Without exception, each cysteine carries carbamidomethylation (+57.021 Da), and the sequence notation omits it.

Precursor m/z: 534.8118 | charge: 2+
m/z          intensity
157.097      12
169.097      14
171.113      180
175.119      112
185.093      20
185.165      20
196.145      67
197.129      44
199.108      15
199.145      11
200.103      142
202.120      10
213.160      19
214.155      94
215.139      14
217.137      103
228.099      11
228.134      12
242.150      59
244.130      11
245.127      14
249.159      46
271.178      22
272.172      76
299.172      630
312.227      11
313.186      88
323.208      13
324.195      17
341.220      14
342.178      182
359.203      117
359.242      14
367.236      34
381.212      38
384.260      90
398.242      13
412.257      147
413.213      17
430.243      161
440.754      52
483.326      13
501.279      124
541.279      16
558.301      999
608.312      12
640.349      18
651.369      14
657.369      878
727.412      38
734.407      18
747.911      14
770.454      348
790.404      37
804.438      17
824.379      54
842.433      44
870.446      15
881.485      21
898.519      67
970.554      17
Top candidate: VAQIVGAAPSR (prob. 0.99)
Elemental formula: C46H81N15O14; Calculated monoisotopic mass: 1067.6087 Da; Cleavages seen: 8 of 10; Order taken from the database: V1-A2, P9-S10
Fragment annotation:
mz,ion
157.097,internal VG
169.097,internal AP
171.113,b2
175.119,y1
185.093,internal PS
185.165,internal IV-28
200.103,internal AQ
213.160,internal IV
214.155,internal QI-28
228.134,internal VGA
242.150,internal QI
245.127,y2-17
271.178,a3
299.172,b3
313.186,internal AQI
341.220,internal QIV
342.178,y3-17
359.203,y3
384.260,a4
398.242,internal QIVG
412.257,b4
413.213,y4-17
430.243,y4
440.754,y9-18^2+
501.279,y5
541.279,y6-17
558.301,y6
640.349,y7-17
657.369,y7
770.454,y8
881.485,y9-17
898.519,y9

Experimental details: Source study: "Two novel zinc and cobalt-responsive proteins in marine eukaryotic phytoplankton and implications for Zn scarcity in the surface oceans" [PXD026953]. Sample details: organism: Thalassiosira pseudonana; strain: CCMP1335; material: whole cells; treatment: cobalt added (no zinc); time: log phase; medium: EDTA-buffered trace metal seawater medium. Digestion protease: trypsin. Acquisition instrument: Q Exactive.